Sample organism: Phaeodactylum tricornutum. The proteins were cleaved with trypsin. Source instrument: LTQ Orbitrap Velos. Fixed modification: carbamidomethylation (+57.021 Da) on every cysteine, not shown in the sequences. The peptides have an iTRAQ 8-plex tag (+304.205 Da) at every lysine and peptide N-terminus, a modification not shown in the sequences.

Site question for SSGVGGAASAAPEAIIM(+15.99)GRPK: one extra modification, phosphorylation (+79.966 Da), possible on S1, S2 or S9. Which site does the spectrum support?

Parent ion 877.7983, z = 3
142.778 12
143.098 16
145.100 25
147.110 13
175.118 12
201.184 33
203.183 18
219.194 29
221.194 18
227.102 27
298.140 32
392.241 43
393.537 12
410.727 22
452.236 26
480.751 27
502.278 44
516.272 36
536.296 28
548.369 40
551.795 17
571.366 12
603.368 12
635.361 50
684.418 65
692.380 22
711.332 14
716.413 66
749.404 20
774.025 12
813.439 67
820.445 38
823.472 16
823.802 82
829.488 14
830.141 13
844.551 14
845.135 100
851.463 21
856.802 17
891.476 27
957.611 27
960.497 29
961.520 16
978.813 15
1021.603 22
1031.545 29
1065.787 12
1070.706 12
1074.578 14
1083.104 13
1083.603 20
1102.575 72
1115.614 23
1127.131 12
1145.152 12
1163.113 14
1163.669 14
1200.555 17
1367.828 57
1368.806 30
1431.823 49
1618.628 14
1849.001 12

It is S9, and not S2, that fits b3+ at 536.296, b4+ at 635.361 and b7+ at 820.445. S9, not S1, is consistent with b1+ at 392.241, b4+ at 635.361 and b7+ at 820.445. S9 carries the modification: SSGVGGAAS(+79.97)AAPEAIIM(+15.99)GRPK.

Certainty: almost certain
Annotated peaks: internal APE 298.140 | b1+ 392.241 | b3+ 536.296 | y2+ 548.369 | y8-CH4SO++ 571.366 | y8++ 603.368 | b4+ 635.361 | y10-CH4SO++ 684.418 | b5+ 692.380 | y10++ 716.413 | b6+ 749.404 | b7+ 820.445 | prec-H3PO4+++ 845.135 | b8+ 891.476 | y6-CH4SO+ 957.611 | b9-H3PO4+ 960.497 | y6+ 1021.603 | b10-H3PO4+ 1031.545 | b11-H3PO4+ 1102.575 | b11+ 1200.555 | y10-CH4SO+ 1367.828 | y10+ 1431.823